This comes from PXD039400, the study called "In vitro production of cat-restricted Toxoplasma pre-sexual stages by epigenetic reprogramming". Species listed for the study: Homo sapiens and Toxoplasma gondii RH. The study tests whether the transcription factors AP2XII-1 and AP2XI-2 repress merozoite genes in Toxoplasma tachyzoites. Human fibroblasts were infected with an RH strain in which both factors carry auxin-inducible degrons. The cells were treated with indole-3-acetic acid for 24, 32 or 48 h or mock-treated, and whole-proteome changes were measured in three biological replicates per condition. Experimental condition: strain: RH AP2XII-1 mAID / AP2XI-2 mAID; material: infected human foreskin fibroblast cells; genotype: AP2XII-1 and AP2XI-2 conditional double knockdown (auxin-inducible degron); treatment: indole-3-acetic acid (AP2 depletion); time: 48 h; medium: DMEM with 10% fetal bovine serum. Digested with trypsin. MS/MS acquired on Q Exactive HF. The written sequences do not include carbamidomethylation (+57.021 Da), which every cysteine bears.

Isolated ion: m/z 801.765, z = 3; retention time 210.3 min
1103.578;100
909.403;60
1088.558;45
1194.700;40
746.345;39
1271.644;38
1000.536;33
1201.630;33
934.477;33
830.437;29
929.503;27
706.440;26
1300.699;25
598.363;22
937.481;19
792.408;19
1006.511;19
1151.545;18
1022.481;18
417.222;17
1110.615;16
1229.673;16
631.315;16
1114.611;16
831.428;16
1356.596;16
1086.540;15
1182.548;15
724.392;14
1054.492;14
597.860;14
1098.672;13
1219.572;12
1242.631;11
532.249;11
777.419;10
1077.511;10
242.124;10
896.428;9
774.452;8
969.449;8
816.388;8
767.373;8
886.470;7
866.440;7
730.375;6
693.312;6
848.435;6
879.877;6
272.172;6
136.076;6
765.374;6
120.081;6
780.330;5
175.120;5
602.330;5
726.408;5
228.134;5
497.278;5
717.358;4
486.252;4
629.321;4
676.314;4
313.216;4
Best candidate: RLYLIDCPGIVPASASISDSLR (90%)
Chemical formula: C105H175N29O33S
Theoretical neutral mass: 2402.2628 Da
Intensity explained: 34%
Cleavages seen: 9 of 21
From protein: Nucleolar GTP-binding protein 2 (BN1205_107170, B9QM89)
Position in protein: 388-409
Organism: Toxoplasma gondii
Order taken from the database: R1-D6, P8-G9, A13-S14, S16-L21
Fragment assignments:
1103.578: y11
1088.558: b9
1201.630: b10
934.477: b7
830.437: y8-H2O
1300.699: b11
1006.511: y10
831.428: y8-NH3
1086.540: y11-NH3
777.419: y7
774.452: b6
848.435: y8
136.076: Imm-Y
175.120: y1
726.408: y15-H2O²⁺